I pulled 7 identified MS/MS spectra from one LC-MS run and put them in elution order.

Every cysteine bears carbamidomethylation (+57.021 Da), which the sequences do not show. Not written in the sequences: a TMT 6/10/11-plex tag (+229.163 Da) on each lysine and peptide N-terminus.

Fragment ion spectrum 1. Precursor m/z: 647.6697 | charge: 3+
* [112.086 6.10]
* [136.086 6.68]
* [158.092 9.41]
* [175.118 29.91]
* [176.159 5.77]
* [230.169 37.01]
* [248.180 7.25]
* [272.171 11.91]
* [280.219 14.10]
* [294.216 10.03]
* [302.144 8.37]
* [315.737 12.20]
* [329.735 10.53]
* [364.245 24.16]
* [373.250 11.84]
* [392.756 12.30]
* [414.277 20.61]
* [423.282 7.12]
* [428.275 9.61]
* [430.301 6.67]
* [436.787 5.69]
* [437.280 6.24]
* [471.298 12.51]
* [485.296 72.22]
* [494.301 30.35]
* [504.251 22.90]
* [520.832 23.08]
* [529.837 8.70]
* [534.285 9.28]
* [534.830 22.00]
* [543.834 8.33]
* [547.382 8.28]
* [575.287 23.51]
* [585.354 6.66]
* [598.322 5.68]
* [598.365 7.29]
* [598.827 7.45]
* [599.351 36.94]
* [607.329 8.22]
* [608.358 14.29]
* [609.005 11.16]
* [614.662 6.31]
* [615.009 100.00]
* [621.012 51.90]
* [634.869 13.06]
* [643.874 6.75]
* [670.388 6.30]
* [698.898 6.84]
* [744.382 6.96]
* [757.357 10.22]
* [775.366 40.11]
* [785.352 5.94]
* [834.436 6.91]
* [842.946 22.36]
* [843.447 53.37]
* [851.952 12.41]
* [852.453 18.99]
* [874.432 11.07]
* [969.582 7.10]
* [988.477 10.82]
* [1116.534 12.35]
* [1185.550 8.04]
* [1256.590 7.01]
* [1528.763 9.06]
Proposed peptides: {"KAS[Phospho]GANVEAAGGAGSR": "high"}
Ions assigned:
| m/z | ion |
|---|---|
| 112.09 | Imm-R-NH3 |
| 158.09 | y1-NH3 |
| 175.12 | y1 |
| 230.17 | cleaved tag |
| 294.22 | b1²⁺ |
| 302.14 | y3-NH3 |
| 329.74 | b2²⁺ |
| 364.25 | b3-H3PO4²⁺ |
| 392.76 | b4-H3PO4²⁺ |
| 428.28 | b5-H3PO4²⁺ |
| 485.30 | b6-H3PO4²⁺ |
| 504.25 | y6 |
| 534.29 | b6²⁺ |
| 534.83 | b7-H3PO4²⁺ |
| 575.29 | y7 |
| 599.35 | b8-H3PO4²⁺ |
| 615.01 | prec-H3PO4³⁺ |
| 634.87 | b9-H3PO4²⁺ |
| 670.39 | b10-H3PO4²⁺ |
| 698.90 | b11-H3PO4²⁺ |
| 757.36 | y9-H2O |
| 775.37 | y9 |
| 874.43 | y10 |
| 969.58 | b6-H3PO4 |
| 988.48 | y11 |
| 1116.53 | y13 |
| 1185.55 | y14-H3PO4 |
| 1256.59 | y15-H3PO4 |

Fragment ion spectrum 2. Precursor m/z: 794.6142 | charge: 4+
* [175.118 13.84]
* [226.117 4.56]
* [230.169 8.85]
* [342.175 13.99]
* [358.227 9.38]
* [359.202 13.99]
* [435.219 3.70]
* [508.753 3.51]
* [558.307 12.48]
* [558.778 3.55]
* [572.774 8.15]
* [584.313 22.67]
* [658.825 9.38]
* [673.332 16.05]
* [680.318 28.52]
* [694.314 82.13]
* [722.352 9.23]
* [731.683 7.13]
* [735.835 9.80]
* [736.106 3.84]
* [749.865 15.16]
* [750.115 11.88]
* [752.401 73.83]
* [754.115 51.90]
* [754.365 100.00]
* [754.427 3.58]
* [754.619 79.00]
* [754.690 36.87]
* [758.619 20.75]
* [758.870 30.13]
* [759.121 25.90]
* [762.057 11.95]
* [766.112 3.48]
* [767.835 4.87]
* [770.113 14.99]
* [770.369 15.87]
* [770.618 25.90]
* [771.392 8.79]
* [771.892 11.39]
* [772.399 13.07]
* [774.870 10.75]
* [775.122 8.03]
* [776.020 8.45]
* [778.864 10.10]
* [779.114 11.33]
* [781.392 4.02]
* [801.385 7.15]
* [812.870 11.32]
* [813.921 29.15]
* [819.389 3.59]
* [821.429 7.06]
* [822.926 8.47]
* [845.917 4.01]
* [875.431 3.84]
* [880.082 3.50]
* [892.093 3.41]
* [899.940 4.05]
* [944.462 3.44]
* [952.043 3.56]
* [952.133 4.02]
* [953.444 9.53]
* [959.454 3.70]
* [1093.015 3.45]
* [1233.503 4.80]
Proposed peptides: {"QAEDRGEEAGDM[Oxidation]PGPVRSES[Phospho]PAPQPSR": "fairly high"}
Ions assigned:
| m/z | ion |
|---|---|
| 175.12 | y1 |
| 230.17 | cleaved tag |
| 342.18 | y3-NH3 |
| 358.23 | b1 |
| 359.20 | y3 |
| 435.22 | b6-NH3²⁺ |
| 558.31 | b3 |
| 572.77 | b8²⁺ |
| 584.31 | y5 |
| 673.33 | b4 |
| 694.31 | b11²⁺ |
| 735.84 | y13-NH3²⁺ |
| 752.40 | y7 |
| 767.84 | b12²⁺ |
| 770.11 | prec-H3PO4⁴⁺ |
| 770.37 | prec-H3PO4⁴⁺ 13C |
| 770.62 | prec-H3PO4⁴⁺ 13C2 |
| 772.40 | y15-H3PO4²⁺ |
| 812.87 | y15-NH3²⁺ |
| 821.43 | y8-H3PO4 |
| 845.92 | y16-H3PO4²⁺ |

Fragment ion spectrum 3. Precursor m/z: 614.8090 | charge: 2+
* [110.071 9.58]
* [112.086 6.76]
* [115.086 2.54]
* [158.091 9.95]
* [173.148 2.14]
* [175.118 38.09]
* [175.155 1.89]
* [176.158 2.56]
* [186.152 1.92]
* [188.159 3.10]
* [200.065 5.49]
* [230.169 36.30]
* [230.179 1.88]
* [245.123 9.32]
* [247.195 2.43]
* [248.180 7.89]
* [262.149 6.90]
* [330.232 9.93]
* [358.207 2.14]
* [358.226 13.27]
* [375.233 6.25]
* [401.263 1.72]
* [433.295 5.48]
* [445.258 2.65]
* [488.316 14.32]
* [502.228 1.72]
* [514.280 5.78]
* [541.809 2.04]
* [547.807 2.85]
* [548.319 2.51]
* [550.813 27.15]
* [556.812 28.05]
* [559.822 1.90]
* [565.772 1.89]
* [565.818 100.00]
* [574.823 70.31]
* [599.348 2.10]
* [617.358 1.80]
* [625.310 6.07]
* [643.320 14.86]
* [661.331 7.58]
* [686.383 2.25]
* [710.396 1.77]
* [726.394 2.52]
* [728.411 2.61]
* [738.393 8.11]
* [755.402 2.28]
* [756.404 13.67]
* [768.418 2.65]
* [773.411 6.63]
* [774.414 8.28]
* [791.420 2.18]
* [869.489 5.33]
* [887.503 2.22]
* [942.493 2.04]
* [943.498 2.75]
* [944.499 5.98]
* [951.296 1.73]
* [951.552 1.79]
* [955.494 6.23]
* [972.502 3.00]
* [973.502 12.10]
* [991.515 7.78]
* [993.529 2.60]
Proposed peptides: {"QSS[Phospho]EIISR": "high"}
Ions assigned:
| m/z | ion |
|---|---|
| 112.09 | Imm-R-NH3 |
| 158.09 | y1-NH3 |
| 175.12 | y1 |
| 230.17 | cleaved tag |
| 245.12 | y2-NH3 |
| 262.15 | y2 |
| 330.23 | a1 |
| 358.21 | y3-NH3 |
| 358.23 | b1 |
| 375.23 | y3 |
| 445.26 | b2 |
| 488.32 | y4 |
| 514.28 | b3-H3PO4 |
| 565.82 | prec-H3PO4²⁺ |
| 599.35 | y5-H2O |
| 617.36 | y5 |
| 643.32 | b4-H3PO4 |
| 686.38 | y6-H3PO4 |
| 756.40 | b5-H3PO4 |
| 773.41 | y7-H3PO4 |
| 869.49 | b6-H3PO4 |

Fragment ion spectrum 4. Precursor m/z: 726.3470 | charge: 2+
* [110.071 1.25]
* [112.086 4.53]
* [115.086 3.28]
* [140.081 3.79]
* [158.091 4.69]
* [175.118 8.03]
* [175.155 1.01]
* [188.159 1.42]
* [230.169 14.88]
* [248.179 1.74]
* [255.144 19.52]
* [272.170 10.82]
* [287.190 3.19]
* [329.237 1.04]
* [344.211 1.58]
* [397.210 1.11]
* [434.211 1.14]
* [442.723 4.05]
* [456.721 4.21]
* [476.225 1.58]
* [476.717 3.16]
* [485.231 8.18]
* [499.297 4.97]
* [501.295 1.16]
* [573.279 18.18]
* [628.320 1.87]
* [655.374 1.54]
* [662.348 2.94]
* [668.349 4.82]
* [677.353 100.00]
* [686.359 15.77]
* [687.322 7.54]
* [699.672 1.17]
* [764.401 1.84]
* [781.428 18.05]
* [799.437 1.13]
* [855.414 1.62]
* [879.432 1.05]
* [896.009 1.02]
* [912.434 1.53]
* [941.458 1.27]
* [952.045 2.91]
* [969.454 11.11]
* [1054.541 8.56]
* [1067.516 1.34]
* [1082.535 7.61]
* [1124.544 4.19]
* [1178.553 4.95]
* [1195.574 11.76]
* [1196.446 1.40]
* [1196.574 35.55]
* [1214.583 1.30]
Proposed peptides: {"GGGGDNVS[Phospho]GGLPR": "high"}
Ions assigned:
| m/z | ion |
|---|---|
| 112.09 | Imm-R-NH3 |
| 158.09 | y1-NH3 |
| 175.12 | y1 |
| 230.17 | cleaved tag |
| 255.14 | y2-NH3 |
| 272.17 | y2 |
| 287.19 | b1 |
| 344.21 | b2 |
| 499.30 | y5 |
| 573.28 | b5 |
| 677.35 | prec-H3PO4²⁺ |
| 687.32 | b6 |
| 781.43 | y8-H3PO4 |
| 855.41 | b8-H3PO4 |
| 912.43 | b9-H3PO4 |
| 969.45 | b10-H3PO4 |
| 1067.52 | y12-H3PO4 |
| 1082.54 | b11-H3PO4 |

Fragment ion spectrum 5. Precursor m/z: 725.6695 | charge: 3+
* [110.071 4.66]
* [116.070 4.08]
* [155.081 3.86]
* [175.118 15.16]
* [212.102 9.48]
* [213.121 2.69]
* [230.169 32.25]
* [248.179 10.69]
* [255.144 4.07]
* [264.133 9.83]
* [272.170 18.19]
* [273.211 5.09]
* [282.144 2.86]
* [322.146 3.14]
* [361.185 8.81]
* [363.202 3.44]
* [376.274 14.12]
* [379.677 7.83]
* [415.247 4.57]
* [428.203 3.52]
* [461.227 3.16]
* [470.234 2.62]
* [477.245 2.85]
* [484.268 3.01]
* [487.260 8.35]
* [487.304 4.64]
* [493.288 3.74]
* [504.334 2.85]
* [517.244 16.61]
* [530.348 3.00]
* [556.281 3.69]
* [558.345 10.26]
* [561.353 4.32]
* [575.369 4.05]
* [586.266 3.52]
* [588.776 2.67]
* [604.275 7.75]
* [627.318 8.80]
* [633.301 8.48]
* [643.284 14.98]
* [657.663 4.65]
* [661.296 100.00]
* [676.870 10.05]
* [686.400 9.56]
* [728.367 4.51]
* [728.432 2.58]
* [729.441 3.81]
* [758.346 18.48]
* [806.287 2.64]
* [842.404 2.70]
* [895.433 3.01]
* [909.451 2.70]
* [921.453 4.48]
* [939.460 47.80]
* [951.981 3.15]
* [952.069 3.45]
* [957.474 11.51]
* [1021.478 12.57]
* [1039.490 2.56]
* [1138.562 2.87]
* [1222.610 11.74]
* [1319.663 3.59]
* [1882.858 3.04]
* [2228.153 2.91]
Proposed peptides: {"DGDSGPPPSVPNTAS[Phospho]GGTPR": "fairly high"}
Ions assigned:
| m/z | ion |
|---|---|
| 155.08 | int(GP) |
| 175.12 | y1 |
| 212.10 | int(PN) |
| 230.17 | cleaved tag |
| 255.14 | y2-NH3 |
| 264.13 | int(PPS-H2O) |
| 272.17 | y2 |
| 282.14 | int(PPS) |
| 470.23 | y5-NH3 |
| 487.26 | y5 |
| 517.24 | b3 |
| 556.28 | y6-H3PO4 |
| 586.27 | b4-H2O |
| 604.28 | b4 |
| 627.32 | y7-H3PO4 |
| 633.30 | a5 |
| 643.28 | b5-H2O |
| 661.30 | b5 |
| 728.37 | y8-H3PO4 |
| 758.35 | b6 |
| 842.40 | y9-H3PO4 |
| 939.46 | y10-H3PO4 |
| 1021.48 | b9-H2O |
| 1039.49 | b9 |
| 1138.56 | b10 |
| 1222.61 | y13-H3PO4 |
| 1319.66 | y14-H3PO4 |

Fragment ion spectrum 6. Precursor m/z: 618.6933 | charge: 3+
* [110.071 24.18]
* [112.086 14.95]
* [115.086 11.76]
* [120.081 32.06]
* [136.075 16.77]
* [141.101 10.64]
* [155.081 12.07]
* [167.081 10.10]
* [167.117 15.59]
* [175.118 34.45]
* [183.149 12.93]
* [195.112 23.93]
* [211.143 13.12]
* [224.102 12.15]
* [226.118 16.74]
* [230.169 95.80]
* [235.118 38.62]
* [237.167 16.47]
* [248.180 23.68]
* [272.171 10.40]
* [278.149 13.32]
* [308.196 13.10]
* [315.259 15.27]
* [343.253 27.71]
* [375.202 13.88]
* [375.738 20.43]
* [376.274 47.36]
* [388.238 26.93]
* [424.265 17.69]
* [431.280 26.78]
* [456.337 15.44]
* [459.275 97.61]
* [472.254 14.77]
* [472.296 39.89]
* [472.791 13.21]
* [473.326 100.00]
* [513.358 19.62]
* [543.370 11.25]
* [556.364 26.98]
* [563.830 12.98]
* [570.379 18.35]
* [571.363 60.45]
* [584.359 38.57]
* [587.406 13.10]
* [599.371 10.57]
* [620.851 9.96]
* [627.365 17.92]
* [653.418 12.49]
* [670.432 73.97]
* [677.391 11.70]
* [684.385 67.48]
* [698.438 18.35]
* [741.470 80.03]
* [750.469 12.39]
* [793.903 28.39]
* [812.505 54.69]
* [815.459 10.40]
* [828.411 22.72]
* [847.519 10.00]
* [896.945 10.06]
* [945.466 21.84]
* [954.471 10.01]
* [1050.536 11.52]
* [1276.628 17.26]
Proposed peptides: {"LEVVAAPPPPT[Phospho]PK": "fairly high"}
Ions assigned:
| m/z | ion |
|---|---|
| 230.17 | cleaved tag |
| 237.17 | y2²⁺ |
| 315.26 | a1 |
| 343.25 | b1 |
| 375.74 | y5-H3PO4²⁺ |
| 376.27 | y1 |
| 424.27 | y6-H3PO4²⁺ |
| 472.30 | b2 |
| 472.79 | y7-H3PO4²⁺ |
| 473.33 | y2 |
| 543.37 | a3 |
| 556.36 | y3-H3PO4 |
| 571.36 | b3 |
| 653.42 | y4-H3PO4 |
| 670.43 | b4 |
| 741.47 | b5 |
| 750.47 | y5-H3PO4 |
| 812.51 | b6 |
| 847.52 | y6-H3PO4 |

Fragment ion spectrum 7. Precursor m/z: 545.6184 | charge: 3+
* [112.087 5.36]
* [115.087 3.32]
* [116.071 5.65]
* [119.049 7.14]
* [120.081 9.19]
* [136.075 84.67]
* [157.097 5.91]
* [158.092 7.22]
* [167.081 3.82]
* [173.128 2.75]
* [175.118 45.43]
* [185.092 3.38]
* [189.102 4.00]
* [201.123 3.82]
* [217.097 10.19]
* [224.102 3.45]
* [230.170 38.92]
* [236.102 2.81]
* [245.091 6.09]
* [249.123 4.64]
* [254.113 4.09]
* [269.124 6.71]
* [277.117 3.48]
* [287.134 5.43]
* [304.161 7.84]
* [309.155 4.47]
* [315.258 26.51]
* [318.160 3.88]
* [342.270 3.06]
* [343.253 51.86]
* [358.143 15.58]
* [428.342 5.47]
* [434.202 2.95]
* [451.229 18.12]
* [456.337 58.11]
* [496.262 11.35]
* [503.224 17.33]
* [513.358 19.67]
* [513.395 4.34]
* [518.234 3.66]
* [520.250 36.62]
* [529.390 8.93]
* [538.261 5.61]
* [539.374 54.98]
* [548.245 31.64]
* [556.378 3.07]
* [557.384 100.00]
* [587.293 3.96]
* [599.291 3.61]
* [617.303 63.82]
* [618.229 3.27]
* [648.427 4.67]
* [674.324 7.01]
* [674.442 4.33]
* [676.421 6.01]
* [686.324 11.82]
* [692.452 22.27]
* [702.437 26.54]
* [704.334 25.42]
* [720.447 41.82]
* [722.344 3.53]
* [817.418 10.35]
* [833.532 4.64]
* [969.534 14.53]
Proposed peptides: {"ILTYISPS[Phospho]FER": "fairly high"}
Ions assigned:
| m/z | ion |
|---|---|
| 112.09 | Imm-R-NH3 |
| 120.08 | Imm-F |
| 136.08 | Imm-Y |
| 157.10 | int(SP-CO) |
| 158.09 | y1-NH3 |
| 167.08 | int(SP-H2O) |
| 173.13 | int(IS-CO) |
| 175.12 | y1 |
| 185.09 | int(SP) |
| 201.12 | int(IS) |
| 230.17 | cleaved tag |
| 249.12 | int(FE-CO) |
| 277.12 | int(FE) |
| 287.13 | y2-NH3 |
| 304.16 | y2 |
| 309.16 | y5-H3PO4²⁺ |
| 315.26 | a1 |
| 343.25 | b1 |
| 358.14 | y5²⁺ |
| 428.34 | a2 |
| 434.20 | y3-NH3 |
| 451.23 | y3 |
| 456.34 | b2 |
| 520.25 | y4-H3PO4 |
| 529.39 | a3 |
| 539.37 | b3-H2O |
| 557.38 | b3 |
| 617.30 | y5-H3PO4 |
| 618.23 | y4 |
| 692.45 | a4 |
| 702.44 | b4-H2O |
| 704.33 | y6-H3PO4 |
| 720.45 | b4 |
| 817.42 | y7-H3PO4 |
| 833.53 | b5 |

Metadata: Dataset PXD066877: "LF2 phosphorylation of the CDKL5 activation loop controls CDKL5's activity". The sample was prepared from Chlamydomonas reinhardtii. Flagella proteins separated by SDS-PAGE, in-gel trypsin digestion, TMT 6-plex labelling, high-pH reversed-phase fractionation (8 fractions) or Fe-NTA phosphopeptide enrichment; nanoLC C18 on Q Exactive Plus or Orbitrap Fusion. Recorded for this sample: method: TMT 6-plex, Q Exactive Plus. The peptides result from digestion with trypsin. The method of fragmentation was HCD.